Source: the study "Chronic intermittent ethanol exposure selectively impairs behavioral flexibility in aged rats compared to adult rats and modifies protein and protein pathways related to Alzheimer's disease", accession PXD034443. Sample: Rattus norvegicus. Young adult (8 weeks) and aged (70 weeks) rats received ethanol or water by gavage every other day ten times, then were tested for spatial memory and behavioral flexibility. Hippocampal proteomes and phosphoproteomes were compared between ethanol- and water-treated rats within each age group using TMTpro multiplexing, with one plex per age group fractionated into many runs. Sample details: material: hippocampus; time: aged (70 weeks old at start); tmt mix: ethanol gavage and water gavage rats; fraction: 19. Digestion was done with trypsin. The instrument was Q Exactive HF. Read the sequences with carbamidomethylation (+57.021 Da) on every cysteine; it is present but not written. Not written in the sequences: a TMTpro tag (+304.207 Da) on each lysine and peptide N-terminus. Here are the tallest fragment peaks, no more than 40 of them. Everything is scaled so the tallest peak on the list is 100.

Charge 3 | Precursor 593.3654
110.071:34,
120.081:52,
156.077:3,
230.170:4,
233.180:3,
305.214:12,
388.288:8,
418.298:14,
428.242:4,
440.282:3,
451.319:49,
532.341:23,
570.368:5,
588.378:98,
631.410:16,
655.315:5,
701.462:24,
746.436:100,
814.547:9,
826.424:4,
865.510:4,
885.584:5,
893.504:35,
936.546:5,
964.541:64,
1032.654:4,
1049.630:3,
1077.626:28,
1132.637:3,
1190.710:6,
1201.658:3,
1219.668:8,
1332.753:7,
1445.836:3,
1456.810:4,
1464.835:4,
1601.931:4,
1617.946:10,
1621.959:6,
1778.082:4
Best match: LNVDFALIHK (99%)
Mods: only the fixed ones | Formula: C71[13C]14H138N16[15N]4O20 | Theoretical neutral mass: 1777.0747 Da | Precursor error: -0.2 ppm | Cleavages seen: 9 of 9 | Measured neutral mass: 1777.074 Da
Peaks accounted for:
immonium H	110.071
immonium F	120.081
whole tag	305.214
b1	418.298
y1	451.319
b2	532.341
y2-H2O	570.368
y2	588.378
b3	631.410
y3	701.462
b4	746.436
y4	814.547
a5	865.510
y5	885.584
b5	893.504
a6	936.546
b6	964.541
y6	1032.654
a7	1049.630
b7	1077.626
b8	1190.710
prec	1778.082